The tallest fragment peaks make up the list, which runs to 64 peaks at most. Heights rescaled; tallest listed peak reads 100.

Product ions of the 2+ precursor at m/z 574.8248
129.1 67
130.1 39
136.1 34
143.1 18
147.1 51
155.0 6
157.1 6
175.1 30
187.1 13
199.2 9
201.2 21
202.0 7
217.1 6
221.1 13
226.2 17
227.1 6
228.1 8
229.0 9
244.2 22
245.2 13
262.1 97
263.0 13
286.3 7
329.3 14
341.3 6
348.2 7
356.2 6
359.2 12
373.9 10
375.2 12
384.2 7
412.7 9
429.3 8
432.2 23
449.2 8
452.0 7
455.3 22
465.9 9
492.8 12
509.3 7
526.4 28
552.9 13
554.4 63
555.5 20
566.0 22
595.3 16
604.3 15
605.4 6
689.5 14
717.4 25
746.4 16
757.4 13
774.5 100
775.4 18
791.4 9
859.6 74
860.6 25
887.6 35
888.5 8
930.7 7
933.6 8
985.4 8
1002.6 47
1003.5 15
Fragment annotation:
147.1,y1 +K
262.1,y2 +D
375.2,y3 +I
432.2,y4 +G
595.3,y5 +Y
384.2,b4
455.3,b5 +A
228.1,b5^2
554.4,b6 +V
717.4,b7 +Y
359.2,b7^2
774.5,b8 +G
887.6,b9 +I
1002.6,b10 +D
244.2,y2-H2O
757.4,b8-NH3
985.4,b10-NH3
129.1,a1
356.2,a4
526.4,a6
746.4,a8
566.0,precursor-H2O^2
136.1,imm(Y)
555.5,b6 iso1
775.4,b8 iso1
888.5,b9 iso1
1003.5,b10 iso1
Proposed peptide: RGAVAVYGIDK (99%)
PTMs: none | Explained intensity: 61% | Backbone bonds with an ion: 7 of 10 | Protein's organism: Mycolicibacterium smegmatis

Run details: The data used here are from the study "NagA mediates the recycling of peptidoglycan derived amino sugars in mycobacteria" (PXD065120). The sample was prepared from Mycolicibacterium smegmatis. Sample details: material: whole cells; medium: Middlebrook 7H9; time: mid-exponential phase (OD600 0.8); genotype: nagA deletion mutant. Cleaved with trypsin. Acquired on Orbitrap Fusion. Fragment tolerance: 0.5 m/z.